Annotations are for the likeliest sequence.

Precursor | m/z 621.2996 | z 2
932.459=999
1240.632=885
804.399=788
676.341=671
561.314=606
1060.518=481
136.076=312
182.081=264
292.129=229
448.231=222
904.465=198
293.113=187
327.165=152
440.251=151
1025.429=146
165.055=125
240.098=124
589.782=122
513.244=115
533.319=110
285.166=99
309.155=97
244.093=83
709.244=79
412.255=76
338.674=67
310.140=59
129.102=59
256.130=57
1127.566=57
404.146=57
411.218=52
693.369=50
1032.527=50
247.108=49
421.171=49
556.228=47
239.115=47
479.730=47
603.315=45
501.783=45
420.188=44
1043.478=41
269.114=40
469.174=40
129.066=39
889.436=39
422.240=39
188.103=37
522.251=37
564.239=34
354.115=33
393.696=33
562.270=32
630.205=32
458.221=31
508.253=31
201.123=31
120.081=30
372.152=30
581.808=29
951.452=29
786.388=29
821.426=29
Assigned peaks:
- 182.08: y1
- 310.14: y2
- 285.17: b2
- 448.23: b3
- 561.31: b4
- 676.34: b5
- 338.67: b5++
- 804.40: b6
- 932.46: b7
- 1060.52: b8
- 292.13: y2-H2O
- 293.11: y2-NH3
- 420.19: y3-H2O
- 421.17: y3-NH3
- 786.39: b6-H2O
- 393.70: b6-H2O++
- 458.22: b7-NH3++
- 522.25: b8-NH3++
- 533.32: a4
- 904.47: a7
- 1032.53: a8
- 244.09: int(DQ)
- 372.15: int(DQQ)
- 136.08: immonium Y
Best match: RQYLDQQQY [high, 99%]
Modified residues: none | Elemental formula: C54H80N16O18 | Calculated monoisotopic mass: 1240.5836 Da | Precursor mass error: +0.8 ppm | Explained intensity: 63% | Species: Homo sapiens | Observed mass: 1240.585 Da

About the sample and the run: The sample analysed here came from Homo sapiens. No digest: the peptides were measured without adding a protease. Source instrument: Orbitrap Ascend.